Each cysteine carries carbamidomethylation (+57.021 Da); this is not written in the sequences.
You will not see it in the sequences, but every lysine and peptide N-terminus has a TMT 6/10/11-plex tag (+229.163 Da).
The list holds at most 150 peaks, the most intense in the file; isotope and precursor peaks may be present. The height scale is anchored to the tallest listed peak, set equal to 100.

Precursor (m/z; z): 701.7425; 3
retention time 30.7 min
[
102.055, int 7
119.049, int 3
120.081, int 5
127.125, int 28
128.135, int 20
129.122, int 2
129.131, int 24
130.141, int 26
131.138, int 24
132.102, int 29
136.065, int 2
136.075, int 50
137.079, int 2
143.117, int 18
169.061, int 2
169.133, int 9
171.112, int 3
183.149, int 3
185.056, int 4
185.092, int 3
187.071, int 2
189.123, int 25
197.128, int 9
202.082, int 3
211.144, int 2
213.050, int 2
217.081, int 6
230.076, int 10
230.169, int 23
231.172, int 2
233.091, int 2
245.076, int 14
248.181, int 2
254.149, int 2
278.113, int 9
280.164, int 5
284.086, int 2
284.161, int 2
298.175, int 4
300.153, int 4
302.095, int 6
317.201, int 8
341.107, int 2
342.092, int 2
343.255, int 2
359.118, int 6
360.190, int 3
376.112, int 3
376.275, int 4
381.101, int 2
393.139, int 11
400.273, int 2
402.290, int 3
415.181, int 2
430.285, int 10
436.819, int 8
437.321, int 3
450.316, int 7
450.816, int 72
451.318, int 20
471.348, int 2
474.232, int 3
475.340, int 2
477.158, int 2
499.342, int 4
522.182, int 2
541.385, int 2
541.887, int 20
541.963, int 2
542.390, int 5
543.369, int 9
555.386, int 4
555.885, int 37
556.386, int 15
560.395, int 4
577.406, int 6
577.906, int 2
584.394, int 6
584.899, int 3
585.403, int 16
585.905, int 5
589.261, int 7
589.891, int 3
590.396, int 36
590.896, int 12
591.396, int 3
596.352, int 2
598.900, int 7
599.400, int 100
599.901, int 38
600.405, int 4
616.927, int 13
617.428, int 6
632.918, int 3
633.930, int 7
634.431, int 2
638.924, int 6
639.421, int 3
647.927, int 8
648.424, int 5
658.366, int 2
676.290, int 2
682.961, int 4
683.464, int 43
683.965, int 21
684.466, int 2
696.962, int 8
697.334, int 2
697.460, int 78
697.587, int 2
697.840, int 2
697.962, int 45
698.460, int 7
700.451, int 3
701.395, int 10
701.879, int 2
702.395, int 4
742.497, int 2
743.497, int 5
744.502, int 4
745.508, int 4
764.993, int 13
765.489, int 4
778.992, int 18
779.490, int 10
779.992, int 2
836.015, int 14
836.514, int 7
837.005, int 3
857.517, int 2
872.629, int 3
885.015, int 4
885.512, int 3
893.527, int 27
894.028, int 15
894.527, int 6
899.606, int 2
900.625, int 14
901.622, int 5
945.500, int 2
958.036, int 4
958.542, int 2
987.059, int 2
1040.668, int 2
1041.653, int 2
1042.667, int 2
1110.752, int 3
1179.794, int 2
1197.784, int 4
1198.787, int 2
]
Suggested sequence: SILKPLSPVYNDEGL (0.99)
Formula: C91[13C]8H161N19[15N]2O28 | Monoisotopic mass: 2102.2029 Da | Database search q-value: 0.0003 | Neutral mass: 2102.206 Da | Residues whose order the peaks leave open: none
Peak assignments:
- 102.06: immonium E
- 127.13: reporter ion
- 128.14: reporter ion
- 129.13: reporter ion
- 130.14: reporter ion
- 131.14: reporter ion
- 132.10: y1
- 136.08: immonium Y
- 137.08: immonium Y iso1
- 169.06: int(EG-H2O)
- 169.13: int(PV-CO)
- 171.11: y2-H2O
- 183.15: int(PL-CO)
- 185.09: int(SP)
- 187.07: int(EG)
- 189.12: y2
- 197.13: int(PV)
- 202.08: int(ND-CO)
- 211.14: int(PL)
- 217.08: int(DE-CO)
- 230.08: int(ND)
- 230.17: whole tag
- 231.17: whole tag iso1
- 245.08: int(DE)
- 278.11: int(YN)
- 280.16: int(PLS-H2O)
- 284.09: int(DEG-H2O)
- 284.16: int(SPV)
- 298.18: int(PLS)
- 300.15: y3-H2O
- 302.10: int(DEG)
- 317.20: b1
- 341.11: int(NDE-H2O)
- 359.12: int(NDE)
- 360.19: int(PVY)
- 393.14: int(YND)
- 402.29: a2
- 415.18: y4-H2O
- 430.29: b2
- 450.82: b4++
- 451.32: b4++ iso1
- 471.35: int(LK)
- 474.23: int(PVYN)
- 499.34: b5++
- 522.18: int(YNDE)
- 543.37: b3
- 555.89: b6++
- 556.39: b6++ iso1
- 589.26: int(PVYND)
- 590.40: b7-H2O++
- 590.90: b7-H2O++ iso1
- 591.40: b7-H2O++ iso2
- 599.40: b7++
- 599.90: b7++ iso1
- 600.41: b7++ iso2
- 638.92: b8-H2O++
- 639.42: b8-H2O++ iso1
- 647.93: b8++
- 648.42: b8++ iso1
- 697.46: b9++
- 697.96: b9++ iso1
- 698.46: b9++ iso2
- 778.99: b10++
- 779.49: b10++ iso1
- 779.99: b10++ iso2
- 836.02: b11++
- 836.51: b11++ iso1
- 872.63: a4
- 885.02: b12-NH3++
- 885.51: b12-NH3++ iso1
- 893.53: b12++
- 894.03: b12++ iso1
- 894.53: b12++ iso2
- 900.63: b4
- 901.62: b4 iso1
- 1110.75: b6
- 1197.78: b7
- 1198.79: b7 iso1

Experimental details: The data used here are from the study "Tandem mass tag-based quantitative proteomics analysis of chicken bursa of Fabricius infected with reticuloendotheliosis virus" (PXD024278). Species: Gallus gallus. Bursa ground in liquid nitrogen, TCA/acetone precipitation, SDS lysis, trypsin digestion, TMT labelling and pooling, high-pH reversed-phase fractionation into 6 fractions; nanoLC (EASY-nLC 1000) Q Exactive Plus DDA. The sample: strain: specific-pathogen-free chicken; material: bursa of Fabricius; fraction: 5. Protease: trypsin. Acquisition details: instrument Q Exactive Plus, fragmentation HCD.